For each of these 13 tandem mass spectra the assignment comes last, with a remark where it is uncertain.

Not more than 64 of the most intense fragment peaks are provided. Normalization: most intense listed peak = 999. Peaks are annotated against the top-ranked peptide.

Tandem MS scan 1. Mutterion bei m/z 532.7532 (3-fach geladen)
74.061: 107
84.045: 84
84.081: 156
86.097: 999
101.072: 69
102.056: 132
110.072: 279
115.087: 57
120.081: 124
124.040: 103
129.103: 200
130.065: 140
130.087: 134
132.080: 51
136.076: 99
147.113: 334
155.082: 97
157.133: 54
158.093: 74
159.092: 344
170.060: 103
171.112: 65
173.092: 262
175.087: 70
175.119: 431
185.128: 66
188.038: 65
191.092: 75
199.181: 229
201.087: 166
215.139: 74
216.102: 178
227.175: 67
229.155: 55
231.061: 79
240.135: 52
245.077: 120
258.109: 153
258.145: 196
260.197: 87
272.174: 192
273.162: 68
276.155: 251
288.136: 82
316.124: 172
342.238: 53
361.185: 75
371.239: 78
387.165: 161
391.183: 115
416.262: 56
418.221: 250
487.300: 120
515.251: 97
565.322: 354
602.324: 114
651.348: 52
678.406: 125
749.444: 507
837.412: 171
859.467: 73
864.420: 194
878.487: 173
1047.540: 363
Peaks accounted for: none
Match: no peptide assigned

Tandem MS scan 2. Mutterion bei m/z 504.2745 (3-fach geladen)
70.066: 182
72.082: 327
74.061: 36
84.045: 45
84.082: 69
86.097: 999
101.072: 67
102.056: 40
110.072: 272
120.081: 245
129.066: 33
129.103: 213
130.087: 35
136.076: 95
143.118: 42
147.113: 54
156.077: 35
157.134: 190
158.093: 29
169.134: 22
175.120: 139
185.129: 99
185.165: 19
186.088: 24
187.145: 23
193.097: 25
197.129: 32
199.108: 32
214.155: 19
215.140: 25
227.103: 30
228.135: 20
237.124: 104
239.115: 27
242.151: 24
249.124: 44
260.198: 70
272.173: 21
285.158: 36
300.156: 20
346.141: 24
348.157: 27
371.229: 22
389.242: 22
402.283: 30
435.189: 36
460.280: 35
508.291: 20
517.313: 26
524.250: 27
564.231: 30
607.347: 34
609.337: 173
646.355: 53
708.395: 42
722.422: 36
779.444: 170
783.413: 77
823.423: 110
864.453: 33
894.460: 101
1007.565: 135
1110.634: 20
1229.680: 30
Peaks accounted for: none
Match: not identified

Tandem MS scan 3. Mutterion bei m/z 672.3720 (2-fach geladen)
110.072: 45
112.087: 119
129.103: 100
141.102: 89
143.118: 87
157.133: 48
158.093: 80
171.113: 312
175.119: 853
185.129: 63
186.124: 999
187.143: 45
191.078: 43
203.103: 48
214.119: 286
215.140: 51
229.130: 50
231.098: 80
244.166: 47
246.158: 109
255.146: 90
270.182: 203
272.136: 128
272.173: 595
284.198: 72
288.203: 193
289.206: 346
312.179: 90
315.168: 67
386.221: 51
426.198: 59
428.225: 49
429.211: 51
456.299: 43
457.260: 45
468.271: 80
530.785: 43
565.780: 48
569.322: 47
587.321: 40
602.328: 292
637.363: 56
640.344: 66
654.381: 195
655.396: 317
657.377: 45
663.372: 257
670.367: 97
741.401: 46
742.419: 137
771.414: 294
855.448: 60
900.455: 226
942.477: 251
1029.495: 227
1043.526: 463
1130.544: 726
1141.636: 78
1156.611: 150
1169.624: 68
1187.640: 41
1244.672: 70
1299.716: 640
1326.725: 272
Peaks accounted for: 175.119 = y1; 602.328 = y5; 530.785 = y9^2+; 587.321 = y10^2+; 1244.672 = y11; 171.113 = b2; 284.198 = b3; 742.419 = b7; 1169.624 = b11; 158.093 = y1-NH3; 741.401 = y6-NH3; 855.448 = y7-NH3; 428.225 = y7-NH3^2+; 942.477 = y8-NH3; 1043.526 = y9-NH3; 1156.611 = y10-NH3; 143.118 = a2; 1141.636 = a11; 663.372 = precursor-H2O^2+; 112.087 = R-NH3 immonium
Match: VAITSNRPQTTR
Assignment confidence: fairly high, 85%
Alternatives: something else, very low, 15%

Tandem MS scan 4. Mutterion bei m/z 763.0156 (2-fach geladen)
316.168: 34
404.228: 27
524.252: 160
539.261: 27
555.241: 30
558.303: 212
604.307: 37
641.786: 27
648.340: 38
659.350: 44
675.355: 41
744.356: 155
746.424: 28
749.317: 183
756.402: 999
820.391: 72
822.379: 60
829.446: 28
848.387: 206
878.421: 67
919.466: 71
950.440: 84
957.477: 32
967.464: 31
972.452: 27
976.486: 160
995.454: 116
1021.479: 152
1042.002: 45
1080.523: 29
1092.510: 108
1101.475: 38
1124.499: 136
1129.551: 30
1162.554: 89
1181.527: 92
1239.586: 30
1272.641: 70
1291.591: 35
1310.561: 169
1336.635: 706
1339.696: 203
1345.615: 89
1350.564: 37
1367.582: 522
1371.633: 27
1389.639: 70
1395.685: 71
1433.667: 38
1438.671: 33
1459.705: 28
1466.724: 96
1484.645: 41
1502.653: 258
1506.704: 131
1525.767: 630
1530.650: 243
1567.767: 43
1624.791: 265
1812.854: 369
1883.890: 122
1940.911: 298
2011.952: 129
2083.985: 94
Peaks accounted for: none
Match: no reliable match

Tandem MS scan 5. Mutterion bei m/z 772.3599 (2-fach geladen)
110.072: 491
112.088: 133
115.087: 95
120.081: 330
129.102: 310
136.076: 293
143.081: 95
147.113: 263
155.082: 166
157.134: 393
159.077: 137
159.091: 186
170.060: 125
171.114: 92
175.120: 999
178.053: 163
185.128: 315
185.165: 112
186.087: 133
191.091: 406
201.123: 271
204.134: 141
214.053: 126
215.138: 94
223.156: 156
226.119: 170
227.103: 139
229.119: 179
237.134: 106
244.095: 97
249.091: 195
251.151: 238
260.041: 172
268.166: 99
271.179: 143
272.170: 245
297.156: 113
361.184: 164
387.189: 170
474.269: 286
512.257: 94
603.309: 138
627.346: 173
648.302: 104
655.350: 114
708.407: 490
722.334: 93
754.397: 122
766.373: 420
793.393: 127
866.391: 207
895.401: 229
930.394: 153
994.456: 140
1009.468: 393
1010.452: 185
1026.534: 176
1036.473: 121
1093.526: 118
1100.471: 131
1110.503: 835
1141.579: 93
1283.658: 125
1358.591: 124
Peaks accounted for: none
Match: not identified

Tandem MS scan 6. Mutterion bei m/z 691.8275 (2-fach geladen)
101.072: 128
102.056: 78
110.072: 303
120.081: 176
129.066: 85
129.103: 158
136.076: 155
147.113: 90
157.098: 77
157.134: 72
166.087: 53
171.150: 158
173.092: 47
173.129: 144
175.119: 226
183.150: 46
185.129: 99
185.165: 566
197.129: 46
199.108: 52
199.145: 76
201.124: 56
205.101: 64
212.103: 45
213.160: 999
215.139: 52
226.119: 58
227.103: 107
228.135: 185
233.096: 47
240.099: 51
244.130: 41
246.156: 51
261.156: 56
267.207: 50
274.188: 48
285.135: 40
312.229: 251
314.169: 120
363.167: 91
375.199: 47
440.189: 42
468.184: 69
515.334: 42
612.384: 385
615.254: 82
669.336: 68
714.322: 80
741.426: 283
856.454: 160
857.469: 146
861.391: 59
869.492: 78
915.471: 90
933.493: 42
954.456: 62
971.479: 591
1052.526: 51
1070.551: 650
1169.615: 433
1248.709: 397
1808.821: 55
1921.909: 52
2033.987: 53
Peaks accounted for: none
Match: no reliable match

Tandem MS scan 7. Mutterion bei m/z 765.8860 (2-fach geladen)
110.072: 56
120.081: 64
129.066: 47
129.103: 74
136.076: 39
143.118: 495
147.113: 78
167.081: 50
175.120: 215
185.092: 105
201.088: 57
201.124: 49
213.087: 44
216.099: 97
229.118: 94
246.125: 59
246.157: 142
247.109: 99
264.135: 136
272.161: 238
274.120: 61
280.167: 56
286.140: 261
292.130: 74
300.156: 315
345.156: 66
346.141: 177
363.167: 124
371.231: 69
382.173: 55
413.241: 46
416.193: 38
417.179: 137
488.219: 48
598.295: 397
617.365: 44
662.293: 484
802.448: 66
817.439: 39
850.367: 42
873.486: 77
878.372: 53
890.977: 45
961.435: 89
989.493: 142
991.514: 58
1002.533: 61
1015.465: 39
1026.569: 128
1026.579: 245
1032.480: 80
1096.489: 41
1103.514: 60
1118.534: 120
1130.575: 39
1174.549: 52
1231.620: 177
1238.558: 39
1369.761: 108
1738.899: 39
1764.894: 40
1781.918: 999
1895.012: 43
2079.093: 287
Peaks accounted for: none
Match: no confident match

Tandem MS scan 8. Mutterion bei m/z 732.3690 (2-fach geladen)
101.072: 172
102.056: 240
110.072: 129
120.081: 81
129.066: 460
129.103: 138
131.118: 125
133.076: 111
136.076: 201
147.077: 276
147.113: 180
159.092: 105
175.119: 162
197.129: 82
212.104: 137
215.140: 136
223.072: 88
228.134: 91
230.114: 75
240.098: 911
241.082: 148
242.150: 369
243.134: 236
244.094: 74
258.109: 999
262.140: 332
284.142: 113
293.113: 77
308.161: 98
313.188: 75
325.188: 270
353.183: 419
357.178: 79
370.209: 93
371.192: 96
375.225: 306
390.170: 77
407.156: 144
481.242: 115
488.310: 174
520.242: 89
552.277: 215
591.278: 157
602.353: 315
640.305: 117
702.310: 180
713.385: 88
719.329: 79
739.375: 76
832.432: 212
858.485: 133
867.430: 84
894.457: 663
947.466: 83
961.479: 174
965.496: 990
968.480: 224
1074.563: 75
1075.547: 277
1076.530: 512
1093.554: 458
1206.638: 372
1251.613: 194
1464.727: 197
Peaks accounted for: 147.113 = y1; 262.140 = y2; 375.225 = y3; 488.310 = y4; 602.353 = y5; 894.457 = y7; 965.496 = y8; 1093.554 = y9; 1206.638 = y10; 258.109 = b2; 371.192 = b3; 129.103 = y1-H2O; 713.385 = y6-H2O; 1075.547 = y9-H2O; 1076.530 = y9-NH3; 240.098 = b2-H2O; 241.082 = b2-NH3; 353.183 = b3-H2O; 481.242 = b4-H2O; 552.277 = b5-H2O; 102.056 = a1; 230.114 = a2; 228.134 = NL internal; 242.150 = QI internal; 244.094 = EN internal; 293.113 = YE internal; 313.188 = IQA internal; 357.178 = ENL internal; 370.209 = QIQ internal; 407.156 = YEN internal; 520.242 = YENL internal; 101.072 = Q immonium; 136.076 = Y immonium
Match: EQIQAYENLLDK
Assignment confidence: high, 99%

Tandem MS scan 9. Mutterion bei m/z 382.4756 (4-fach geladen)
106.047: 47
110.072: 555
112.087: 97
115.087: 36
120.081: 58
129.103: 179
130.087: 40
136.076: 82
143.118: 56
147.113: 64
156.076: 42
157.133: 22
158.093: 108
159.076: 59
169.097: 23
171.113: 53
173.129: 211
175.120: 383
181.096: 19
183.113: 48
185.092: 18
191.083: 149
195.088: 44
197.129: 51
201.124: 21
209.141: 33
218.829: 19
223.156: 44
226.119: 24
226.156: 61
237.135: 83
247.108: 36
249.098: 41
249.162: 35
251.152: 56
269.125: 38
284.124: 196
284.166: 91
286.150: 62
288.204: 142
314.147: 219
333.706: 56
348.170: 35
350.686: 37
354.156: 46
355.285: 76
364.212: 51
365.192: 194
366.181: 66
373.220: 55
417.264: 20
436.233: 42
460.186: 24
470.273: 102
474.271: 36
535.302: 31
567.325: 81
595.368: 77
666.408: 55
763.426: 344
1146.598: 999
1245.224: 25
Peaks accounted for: none
Match: unidentified

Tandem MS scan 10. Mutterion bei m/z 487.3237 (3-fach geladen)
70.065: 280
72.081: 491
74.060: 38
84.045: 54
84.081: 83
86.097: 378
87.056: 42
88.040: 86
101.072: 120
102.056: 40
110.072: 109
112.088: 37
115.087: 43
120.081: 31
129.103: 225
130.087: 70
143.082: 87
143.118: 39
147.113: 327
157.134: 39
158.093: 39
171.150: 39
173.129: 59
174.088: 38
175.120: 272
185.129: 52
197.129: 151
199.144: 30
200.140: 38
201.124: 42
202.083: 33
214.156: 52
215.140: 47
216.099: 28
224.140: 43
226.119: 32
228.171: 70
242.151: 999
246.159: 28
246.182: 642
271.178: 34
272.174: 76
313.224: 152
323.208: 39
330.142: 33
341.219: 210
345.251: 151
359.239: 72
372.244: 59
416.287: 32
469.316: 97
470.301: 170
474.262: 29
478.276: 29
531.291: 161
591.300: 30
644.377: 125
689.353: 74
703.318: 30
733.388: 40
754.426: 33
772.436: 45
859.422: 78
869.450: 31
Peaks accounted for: none
Match: unidentified

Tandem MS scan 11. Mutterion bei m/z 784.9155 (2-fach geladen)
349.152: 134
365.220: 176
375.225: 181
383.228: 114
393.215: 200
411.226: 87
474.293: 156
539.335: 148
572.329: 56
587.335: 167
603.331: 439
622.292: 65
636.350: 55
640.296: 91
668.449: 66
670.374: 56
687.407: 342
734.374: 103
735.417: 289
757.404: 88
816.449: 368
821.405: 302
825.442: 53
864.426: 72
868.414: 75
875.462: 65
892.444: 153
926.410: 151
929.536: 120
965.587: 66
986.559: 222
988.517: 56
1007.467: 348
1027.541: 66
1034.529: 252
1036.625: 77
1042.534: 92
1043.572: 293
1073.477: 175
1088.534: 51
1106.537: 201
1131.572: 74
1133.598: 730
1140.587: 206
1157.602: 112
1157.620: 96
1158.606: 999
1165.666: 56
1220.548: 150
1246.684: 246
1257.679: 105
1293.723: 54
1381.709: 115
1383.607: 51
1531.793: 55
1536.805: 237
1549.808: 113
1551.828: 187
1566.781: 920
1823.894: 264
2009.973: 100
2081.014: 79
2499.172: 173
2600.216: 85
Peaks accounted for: none
Match: no confident match

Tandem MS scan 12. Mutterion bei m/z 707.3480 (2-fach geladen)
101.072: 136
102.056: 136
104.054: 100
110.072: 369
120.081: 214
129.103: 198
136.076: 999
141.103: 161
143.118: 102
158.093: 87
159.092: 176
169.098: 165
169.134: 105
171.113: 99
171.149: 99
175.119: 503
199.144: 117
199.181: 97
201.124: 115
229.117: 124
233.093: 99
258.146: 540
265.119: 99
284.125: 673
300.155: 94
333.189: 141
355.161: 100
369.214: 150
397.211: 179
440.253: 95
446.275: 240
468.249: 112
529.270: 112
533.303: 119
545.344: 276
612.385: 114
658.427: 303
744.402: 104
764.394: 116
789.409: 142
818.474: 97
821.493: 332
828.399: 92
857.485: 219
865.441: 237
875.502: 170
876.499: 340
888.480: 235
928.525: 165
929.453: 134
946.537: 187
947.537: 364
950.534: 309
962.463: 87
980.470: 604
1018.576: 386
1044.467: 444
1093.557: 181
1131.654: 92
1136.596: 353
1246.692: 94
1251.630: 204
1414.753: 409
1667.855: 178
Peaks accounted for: none
Match: unidentified

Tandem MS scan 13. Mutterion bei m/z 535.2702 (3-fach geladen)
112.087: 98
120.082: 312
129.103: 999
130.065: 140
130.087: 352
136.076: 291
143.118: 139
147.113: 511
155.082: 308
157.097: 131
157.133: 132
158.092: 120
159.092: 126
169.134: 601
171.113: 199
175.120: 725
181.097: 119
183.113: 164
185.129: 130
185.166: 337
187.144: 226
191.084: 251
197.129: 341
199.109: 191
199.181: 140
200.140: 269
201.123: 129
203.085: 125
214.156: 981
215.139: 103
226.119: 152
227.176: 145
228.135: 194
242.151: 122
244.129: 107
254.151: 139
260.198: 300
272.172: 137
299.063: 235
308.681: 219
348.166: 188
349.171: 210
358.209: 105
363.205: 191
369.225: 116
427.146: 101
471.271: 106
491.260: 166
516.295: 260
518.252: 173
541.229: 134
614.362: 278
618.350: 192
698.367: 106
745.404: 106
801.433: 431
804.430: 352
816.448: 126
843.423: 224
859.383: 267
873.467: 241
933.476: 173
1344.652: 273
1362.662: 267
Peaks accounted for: none
Match: no confident match

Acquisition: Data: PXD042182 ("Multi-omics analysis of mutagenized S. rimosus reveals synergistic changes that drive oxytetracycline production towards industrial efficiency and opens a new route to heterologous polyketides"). Organism: Streptomyces rimosus subsp. rimosus. The peptides result from digestion with trypsin. These spectra were measured on Q Exactive HF. Peaks come from MaxQuant's processed lists, in which most multiply charged fragments are given as 1+.